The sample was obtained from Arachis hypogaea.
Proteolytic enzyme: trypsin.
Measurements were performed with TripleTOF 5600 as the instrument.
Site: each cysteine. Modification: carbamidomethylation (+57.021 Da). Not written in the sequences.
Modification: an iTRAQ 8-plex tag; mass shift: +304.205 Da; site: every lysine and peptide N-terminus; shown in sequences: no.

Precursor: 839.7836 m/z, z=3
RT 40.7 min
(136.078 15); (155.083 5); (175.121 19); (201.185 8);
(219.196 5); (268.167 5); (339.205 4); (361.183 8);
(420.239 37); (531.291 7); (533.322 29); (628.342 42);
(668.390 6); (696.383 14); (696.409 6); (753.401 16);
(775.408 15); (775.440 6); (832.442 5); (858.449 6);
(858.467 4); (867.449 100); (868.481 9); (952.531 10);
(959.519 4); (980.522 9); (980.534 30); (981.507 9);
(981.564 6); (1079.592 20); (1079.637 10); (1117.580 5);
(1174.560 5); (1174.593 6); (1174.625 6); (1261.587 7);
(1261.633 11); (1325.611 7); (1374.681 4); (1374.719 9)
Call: DLYGNIVLSGGTTM[+15.9949]FPGIADR
Reliability: 99%
Modified residues: oxidation on M14; Precursor error: +16.0 ppm; Intensity explained: 72%; Bond coverage: 13 of 20; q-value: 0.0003
Explained peaks: 867.449 = b5, 628.342 = y6, 420.239 = b1, 980.534 = b6, 533.322 = b2, 1079.592 = b7, 175.121 = y1, 753.401 = b4, 775.408 = y7, 136.078 = Imm-Y, 696.383 = b3, 361.183 = y3, 531.291 = y5, 1325.611 = y13, 668.390 = a3, 858.449 = y8-CH4SO, 268.167 = int. PGI, 339.205 = int. PGIA